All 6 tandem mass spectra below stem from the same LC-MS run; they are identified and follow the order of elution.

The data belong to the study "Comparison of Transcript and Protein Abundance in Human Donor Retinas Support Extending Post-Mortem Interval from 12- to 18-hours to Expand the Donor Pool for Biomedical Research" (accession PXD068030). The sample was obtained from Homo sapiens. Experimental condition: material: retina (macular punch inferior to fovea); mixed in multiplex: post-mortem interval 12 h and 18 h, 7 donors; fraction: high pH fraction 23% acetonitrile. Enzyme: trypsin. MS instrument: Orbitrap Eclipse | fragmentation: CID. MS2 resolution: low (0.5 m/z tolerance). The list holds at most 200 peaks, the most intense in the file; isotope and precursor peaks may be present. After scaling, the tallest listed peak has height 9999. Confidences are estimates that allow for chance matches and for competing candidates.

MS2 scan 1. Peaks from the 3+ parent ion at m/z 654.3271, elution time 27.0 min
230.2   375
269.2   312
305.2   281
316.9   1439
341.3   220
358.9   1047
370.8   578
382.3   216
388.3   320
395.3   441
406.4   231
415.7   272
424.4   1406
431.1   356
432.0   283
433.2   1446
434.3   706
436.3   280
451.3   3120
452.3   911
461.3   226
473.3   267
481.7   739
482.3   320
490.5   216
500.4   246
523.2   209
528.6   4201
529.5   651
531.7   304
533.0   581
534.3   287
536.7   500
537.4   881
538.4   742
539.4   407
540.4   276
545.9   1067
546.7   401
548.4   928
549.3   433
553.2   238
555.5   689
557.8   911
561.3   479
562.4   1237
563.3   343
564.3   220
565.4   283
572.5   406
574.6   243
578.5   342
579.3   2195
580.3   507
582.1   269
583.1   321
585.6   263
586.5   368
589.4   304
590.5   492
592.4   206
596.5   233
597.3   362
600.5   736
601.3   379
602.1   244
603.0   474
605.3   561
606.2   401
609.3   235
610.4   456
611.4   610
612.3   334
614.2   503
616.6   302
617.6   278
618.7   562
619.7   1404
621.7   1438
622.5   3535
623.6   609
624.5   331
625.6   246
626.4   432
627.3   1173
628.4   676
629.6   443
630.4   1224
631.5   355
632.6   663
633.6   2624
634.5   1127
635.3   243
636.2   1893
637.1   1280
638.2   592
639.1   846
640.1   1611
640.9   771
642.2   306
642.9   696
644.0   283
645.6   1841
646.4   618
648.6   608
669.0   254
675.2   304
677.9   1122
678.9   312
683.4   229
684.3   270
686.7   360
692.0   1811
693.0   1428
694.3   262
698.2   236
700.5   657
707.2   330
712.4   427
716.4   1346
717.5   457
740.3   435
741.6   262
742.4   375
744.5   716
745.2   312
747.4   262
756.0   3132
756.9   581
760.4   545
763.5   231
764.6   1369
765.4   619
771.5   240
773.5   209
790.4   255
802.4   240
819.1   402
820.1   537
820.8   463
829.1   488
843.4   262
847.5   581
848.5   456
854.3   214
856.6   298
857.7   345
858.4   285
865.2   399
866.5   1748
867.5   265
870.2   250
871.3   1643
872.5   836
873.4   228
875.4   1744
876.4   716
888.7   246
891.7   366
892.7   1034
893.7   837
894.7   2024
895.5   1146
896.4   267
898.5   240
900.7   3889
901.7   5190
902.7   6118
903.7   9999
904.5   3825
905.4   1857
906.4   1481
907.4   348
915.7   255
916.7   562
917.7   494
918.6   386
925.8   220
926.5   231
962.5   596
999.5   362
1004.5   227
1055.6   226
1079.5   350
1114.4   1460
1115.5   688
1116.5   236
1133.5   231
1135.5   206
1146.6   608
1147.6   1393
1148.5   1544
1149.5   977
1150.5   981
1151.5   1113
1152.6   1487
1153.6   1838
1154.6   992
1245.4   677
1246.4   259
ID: [TMTpro]-RQC[Trioxidation]MQDMHQK[TMTpro]
Assignment confidence: good, 85%
Peak assignments: b9^2 at 756.0; y1 at 451.3; y2 at 579.3; b8^2 at 692.0; b4 at 871.3; b6 at 1114.4; a1 or y1-H2O at 433.2; y4^2 at 424.4; y3 at 716.4; y2-NH3 at 562.4; y8-H2O^2 at 677.9; y6^2 at 545.9; y3^2 at 358.9; b6^2 at 557.8; y1+i at 452.3; b4+i at 872.5; b6+i at 1115.5; b7 at 1245.4; y5 at 962.5; y4 at 847.5; y2+i at 580.3; y3+i at 717.5; b3 at 740.3; b5 at 999.5; y2-NH3+i at 563.3; b2 at 589.4; b7+i at 1246.4; b1 at 461.3

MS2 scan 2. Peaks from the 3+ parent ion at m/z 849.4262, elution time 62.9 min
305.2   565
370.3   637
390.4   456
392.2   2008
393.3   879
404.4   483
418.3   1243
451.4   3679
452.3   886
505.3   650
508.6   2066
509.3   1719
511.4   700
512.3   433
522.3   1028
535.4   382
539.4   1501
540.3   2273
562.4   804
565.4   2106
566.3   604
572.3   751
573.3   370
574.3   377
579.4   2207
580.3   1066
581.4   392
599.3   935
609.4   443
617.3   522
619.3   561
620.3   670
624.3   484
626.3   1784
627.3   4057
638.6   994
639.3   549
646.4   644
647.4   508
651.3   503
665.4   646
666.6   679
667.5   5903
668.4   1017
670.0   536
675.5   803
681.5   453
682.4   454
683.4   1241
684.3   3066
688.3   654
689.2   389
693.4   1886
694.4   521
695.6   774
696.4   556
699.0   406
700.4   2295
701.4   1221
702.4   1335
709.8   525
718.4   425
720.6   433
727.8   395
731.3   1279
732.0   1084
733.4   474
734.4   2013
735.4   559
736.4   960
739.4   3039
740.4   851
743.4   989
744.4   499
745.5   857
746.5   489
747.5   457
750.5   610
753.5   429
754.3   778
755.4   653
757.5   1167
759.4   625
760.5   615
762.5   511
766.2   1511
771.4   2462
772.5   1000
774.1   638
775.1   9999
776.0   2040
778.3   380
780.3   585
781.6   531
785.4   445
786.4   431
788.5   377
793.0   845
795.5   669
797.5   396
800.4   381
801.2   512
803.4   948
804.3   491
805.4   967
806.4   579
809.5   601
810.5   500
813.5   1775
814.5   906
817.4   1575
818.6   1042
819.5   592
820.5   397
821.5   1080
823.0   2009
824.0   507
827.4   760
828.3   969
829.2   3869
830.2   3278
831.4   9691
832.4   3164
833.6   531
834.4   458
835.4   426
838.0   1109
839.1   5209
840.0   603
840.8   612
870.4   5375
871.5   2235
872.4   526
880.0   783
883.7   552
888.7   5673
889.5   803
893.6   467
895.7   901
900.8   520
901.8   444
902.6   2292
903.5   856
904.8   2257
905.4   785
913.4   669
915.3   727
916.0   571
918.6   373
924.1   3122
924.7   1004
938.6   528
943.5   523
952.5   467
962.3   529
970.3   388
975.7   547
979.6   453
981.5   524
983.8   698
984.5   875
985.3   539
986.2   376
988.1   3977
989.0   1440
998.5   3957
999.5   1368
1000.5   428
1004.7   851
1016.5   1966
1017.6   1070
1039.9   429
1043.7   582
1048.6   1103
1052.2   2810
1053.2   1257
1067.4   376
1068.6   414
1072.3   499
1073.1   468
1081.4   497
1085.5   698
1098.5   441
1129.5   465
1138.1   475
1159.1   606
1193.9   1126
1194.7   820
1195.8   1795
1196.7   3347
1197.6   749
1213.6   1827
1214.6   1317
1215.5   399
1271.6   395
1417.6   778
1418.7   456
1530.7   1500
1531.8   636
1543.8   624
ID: SDQLQQAVQSQGFINYC[Carbamidomethyl]QK[TMTpro]
Assignment confidence: firm, 99%
Peak assignments: y10^2 at 775.1; y8^2 at 667.5; y12^2 at 888.7; b8 at 870.4; y11^2 at 839.1; y14^2 at 988.1; b9 at 998.5; y1 at 451.4; y13^2 at 924.1; y3 at 739.4; y15^2 at 1052.2; b7 at 771.4; b6 at 700.4; y4 at 902.6; b8+i at 871.5; y2 at 579.4; y6^2 at 565.4; b15^2 at 823.0; y5 at 1016.5; b11 at 1213.6; b14 at 1530.7; b11+i at 1214.6; y9^2 at 731.3; b6+i at 701.4; b18^2 at 1048.6; y5+i at 1017.6; y2+i at 580.3; b7+i at 772.5; a7 at 743.4; y1+i at 452.3; b17^2 at 984.5; y4+i at 903.5; y3+i at 740.4; y2-NH3 at 562.4; b5 at 572.3; b10 at 1085.5; b6-H2O at 682.4; b5+i at 573.3

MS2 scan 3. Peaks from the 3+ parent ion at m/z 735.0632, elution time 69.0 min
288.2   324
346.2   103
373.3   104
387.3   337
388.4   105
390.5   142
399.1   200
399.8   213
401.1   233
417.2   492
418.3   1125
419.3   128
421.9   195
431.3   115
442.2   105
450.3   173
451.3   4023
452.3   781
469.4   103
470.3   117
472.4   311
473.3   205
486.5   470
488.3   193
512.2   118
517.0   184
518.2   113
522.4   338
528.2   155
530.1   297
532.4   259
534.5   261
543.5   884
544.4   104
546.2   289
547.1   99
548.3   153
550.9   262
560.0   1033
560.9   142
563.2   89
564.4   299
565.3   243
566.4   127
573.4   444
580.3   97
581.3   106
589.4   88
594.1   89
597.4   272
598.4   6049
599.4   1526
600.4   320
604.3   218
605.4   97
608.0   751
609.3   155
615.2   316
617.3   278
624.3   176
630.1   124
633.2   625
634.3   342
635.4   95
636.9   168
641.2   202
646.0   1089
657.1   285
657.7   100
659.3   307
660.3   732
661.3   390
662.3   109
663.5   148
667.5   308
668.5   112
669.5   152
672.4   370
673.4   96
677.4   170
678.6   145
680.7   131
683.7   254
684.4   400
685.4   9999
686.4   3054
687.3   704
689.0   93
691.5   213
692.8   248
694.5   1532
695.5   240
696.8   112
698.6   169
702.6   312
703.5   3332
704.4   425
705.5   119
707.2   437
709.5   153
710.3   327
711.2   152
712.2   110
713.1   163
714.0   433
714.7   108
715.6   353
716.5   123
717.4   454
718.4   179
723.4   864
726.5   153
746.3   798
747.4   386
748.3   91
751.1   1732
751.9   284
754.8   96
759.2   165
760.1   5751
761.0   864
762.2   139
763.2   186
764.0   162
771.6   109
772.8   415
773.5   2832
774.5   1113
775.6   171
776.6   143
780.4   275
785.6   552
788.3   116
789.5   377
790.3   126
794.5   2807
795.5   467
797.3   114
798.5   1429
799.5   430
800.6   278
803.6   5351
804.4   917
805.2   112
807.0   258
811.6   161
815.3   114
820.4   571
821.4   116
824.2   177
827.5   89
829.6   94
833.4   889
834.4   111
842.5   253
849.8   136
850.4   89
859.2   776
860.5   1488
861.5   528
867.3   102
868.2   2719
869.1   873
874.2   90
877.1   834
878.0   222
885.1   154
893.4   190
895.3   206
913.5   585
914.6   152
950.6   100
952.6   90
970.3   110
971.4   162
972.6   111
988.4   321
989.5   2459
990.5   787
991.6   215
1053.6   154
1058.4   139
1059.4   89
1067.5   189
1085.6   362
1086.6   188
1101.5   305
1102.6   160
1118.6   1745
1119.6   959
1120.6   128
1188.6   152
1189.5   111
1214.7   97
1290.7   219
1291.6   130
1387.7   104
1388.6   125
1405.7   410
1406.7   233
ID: [TMTpro]-INQLSEEN[Deamidated]GDLSFK[TMTpro]
Assignment confidence: good, 95%
Peak assignments: y3 at 685.4; y2 at 598.4; b11^2 at 760.1; b12^2 at 803.6; y1 at 451.3; b10^2 at 703.5; y3+i at 686.4; b4 at 773.5; b12-H2O^2 at 794.5; b13-H2O^2 at 868.2; b6 at 989.5; b7 at 1118.6; b11-H2O^2 at 751.1; b10-H2O^2 at 694.5; y2+i at 599.4; b5 at 860.5; y4 at 798.5; b1 at 418.3; b4+i at 774.5; b9^2 at 646.0; b7^2 at 560.0; b7+i at 1119.6; y7^2 at 543.5; b13^2 at 877.1; b6+i at 990.5; y1+i at 452.3; y8^2 at 608.0; b3 at 660.3; y5 at 913.5; b5+i at 861.5; y4+i at 799.5; b10 at 1405.7; b3+i at 661.3; y9^2 at 672.4; y7 at 1085.6; b8^2 at 617.3; b2 at 532.4; b5-H2O at 842.5; b10+i at 1406.7; b9 at 1290.7; y7+i at 1086.6; y5+i at 914.6; b9+i at 1291.6; b1+i at 419.3

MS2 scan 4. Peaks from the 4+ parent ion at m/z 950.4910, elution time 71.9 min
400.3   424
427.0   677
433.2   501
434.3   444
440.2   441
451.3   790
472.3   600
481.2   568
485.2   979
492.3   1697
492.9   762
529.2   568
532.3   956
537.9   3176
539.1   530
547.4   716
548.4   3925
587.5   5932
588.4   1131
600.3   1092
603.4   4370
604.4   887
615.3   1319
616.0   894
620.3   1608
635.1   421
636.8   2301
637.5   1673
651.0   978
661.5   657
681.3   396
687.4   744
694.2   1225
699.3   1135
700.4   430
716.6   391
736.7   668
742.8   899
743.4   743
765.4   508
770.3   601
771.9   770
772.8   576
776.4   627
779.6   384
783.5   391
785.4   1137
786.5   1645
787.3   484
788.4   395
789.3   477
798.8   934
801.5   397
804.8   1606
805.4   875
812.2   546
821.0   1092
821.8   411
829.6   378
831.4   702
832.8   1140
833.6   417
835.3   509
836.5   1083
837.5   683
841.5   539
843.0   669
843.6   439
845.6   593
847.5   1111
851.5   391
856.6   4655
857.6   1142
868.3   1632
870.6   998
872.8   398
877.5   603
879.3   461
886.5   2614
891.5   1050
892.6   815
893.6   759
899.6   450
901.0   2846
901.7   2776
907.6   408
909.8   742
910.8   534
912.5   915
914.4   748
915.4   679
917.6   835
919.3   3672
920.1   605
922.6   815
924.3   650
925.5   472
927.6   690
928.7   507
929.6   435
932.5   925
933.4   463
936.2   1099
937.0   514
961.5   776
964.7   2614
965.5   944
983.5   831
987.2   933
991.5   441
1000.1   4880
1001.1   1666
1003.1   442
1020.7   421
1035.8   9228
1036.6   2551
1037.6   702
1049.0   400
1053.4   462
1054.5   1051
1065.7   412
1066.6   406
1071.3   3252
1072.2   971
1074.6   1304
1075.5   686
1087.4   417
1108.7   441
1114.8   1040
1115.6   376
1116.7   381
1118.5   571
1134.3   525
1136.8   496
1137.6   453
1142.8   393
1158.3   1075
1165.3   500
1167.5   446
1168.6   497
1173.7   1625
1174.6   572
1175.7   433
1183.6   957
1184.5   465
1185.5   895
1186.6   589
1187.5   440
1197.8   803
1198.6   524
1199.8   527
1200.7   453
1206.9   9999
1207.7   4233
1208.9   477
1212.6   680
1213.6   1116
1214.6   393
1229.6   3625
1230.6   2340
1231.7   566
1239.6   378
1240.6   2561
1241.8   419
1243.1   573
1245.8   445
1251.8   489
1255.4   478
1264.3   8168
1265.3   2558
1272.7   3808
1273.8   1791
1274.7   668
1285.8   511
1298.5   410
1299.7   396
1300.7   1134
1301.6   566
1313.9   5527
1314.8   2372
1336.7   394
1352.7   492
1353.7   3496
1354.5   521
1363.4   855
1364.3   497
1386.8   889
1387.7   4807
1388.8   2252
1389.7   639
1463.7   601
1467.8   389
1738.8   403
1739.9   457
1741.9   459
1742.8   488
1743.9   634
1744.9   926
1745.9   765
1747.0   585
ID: [TMTpro]-QVAPTC[Carbamidomethyl]LVVDPSSAAAPEGSTGVAPGALN[Deamidated]RGYGPAR
Assignment confidence: good, 90%
Peak assignments: y26^2 at 1206.9; y22^2 at 1035.8; y27^2 at 1264.3; b8^2 at 587.5; y28^2 at 1313.9; y21^2 at 1000.1; b10 at 1387.7; b3 at 603.4; b9 at 1272.7; y12 at 1229.6; b26-H2O^2 at 1353.7; y23^2 at 1071.3; y20^2 at 964.7; y12+i at 1230.6; b10+i at 1388.8; b9+i at 1273.8; b8 at 1173.7; y6 at 620.3; y12^2 at 615.3; b7 at 1074.6; y13 at 1300.7; y25^2 at 1158.3; y8 at 891.5; y24^2 at 1114.8; y13^2 at 651.0; b2 at 532.3; b3+i at 604.4; y29^2 at 1363.4; b6 at 961.5; y7 at 776.4; b8+i at 1174.6; y13+i at 1301.6; b1 at 433.2; y4 at 400.3; b5 at 801.5

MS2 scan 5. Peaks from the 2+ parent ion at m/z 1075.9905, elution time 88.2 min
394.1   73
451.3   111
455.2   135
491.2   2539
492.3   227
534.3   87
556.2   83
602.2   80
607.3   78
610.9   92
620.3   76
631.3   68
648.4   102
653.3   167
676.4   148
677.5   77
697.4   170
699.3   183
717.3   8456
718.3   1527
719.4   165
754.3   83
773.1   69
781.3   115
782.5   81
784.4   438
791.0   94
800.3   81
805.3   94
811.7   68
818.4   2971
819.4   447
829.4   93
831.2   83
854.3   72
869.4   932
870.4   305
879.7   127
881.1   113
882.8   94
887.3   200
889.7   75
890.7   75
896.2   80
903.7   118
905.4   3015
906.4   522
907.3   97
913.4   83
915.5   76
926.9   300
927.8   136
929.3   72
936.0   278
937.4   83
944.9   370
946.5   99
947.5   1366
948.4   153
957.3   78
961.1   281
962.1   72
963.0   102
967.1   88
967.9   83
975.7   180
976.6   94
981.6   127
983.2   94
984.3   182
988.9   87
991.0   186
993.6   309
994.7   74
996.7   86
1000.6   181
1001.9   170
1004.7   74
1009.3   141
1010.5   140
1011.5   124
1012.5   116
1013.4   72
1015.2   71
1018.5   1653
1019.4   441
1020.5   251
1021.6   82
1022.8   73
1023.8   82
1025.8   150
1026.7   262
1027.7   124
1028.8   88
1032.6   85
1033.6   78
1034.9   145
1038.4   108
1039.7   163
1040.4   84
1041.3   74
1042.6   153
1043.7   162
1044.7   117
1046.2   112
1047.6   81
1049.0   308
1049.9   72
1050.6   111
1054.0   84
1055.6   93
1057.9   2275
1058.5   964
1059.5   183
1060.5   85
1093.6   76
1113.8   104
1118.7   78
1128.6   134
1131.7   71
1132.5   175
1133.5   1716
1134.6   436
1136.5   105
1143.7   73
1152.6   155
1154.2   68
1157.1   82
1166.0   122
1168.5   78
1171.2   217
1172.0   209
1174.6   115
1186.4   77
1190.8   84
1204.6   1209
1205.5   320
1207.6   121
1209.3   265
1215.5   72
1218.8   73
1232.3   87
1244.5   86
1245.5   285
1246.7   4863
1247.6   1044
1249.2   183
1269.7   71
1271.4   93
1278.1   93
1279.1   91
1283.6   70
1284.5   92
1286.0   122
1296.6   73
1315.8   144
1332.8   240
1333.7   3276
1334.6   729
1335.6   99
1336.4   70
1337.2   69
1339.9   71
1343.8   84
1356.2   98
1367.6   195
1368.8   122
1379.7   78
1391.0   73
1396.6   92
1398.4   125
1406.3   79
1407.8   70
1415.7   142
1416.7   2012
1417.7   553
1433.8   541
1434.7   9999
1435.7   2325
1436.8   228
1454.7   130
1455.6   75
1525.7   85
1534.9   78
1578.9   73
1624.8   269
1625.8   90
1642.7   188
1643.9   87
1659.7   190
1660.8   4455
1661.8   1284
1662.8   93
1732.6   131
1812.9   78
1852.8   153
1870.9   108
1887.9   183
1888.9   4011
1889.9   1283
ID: [TMTpro]-NDYSYWLSTPEPMPM[Oxidation]
Assignment confidence: good, 95%
Peak assignments: b9 at 1434.7; y6 at 717.3; b7 at 1246.7; b11 at 1660.8; b13 at 1888.9; b8 at 1333.7; y8 at 905.4; y7 at 818.4; y4 at 491.2; b9+i at 1435.7; b9-H2O at 1416.7; b6 at 1133.5; y9 at 1018.5; y6+i at 718.3; b5 at 947.5; b11+i at 1661.8; b13+i at 1889.9; y10 at 1204.6; b7+i at 1247.6; b8+i at 1334.6; y8+i at 906.4; y7+i at 819.4; y9+i at 1019.4; b4 at 784.4; b6+i at 1134.6; y10+i at 1205.5; y4+i at 492.3; y8-H2O at 887.3; b5+i at 948.4

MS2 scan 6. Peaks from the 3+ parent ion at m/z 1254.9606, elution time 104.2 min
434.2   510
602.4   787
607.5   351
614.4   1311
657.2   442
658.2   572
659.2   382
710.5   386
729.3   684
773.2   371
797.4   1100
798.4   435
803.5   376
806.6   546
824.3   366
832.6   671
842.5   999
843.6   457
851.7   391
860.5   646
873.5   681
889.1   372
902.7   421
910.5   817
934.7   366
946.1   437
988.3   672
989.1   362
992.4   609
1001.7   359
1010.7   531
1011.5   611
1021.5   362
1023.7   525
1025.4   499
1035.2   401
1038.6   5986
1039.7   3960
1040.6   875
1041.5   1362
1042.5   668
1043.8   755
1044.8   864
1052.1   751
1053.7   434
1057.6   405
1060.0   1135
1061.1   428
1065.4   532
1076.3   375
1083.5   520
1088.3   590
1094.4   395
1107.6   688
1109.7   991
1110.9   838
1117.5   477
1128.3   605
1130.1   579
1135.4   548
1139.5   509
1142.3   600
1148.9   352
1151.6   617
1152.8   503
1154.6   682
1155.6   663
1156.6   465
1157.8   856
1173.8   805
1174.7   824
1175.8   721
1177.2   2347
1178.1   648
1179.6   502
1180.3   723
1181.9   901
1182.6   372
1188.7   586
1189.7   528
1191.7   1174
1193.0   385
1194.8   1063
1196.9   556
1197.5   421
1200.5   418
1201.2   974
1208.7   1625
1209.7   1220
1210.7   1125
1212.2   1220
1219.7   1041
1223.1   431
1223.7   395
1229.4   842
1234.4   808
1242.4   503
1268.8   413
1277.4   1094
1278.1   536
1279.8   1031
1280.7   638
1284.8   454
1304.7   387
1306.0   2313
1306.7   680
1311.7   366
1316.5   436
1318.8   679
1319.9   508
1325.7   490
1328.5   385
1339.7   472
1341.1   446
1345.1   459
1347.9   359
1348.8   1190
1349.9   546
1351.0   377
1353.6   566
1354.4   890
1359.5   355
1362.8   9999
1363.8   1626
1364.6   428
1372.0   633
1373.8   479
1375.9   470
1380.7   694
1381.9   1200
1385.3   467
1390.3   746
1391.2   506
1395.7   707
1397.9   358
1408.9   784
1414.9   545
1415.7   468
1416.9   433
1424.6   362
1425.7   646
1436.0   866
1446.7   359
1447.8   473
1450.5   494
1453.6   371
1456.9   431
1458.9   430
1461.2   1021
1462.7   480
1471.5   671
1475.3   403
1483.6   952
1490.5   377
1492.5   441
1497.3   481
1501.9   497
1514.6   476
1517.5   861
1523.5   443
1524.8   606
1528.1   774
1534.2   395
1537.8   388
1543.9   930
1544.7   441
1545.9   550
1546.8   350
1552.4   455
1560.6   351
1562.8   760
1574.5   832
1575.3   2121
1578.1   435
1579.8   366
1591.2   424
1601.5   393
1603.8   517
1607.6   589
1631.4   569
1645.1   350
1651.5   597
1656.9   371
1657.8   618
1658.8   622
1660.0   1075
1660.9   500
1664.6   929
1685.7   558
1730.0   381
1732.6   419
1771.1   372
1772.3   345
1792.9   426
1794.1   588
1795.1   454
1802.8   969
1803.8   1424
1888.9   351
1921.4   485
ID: [TMTpro]-EFTDLMIEMEDQTNDVHEAGIPVLDYK[TMTpro] as its M+2 isotope
Assignment confidence: good, 95%
Peak assignments: y6 at 1038.6; y6+i at 1039.7; b17^2 at 1177.2; b20^2 at 1306.0; y8 at 1208.7; b6 at 1041.5; y2 at 614.4; y8+i at 1209.7; y8-NH3 at 1191.7; b4 at 797.4; b19^2 at 1277.4; y9 at 1279.8; y4 at 842.5; y17^2 at 1109.7; b10 at 1543.9; y26^2 at 1664.6; b25^2 at 1574.5; b5 at 910.5; y10 at 1408.9; b7 at 1154.6; b6+i at 1042.5; y9+i at 1280.7; y11 at 1545.9; y4+i at 843.6; b10+i at 1544.7; b4+i at 798.4; y11+i at 1546.8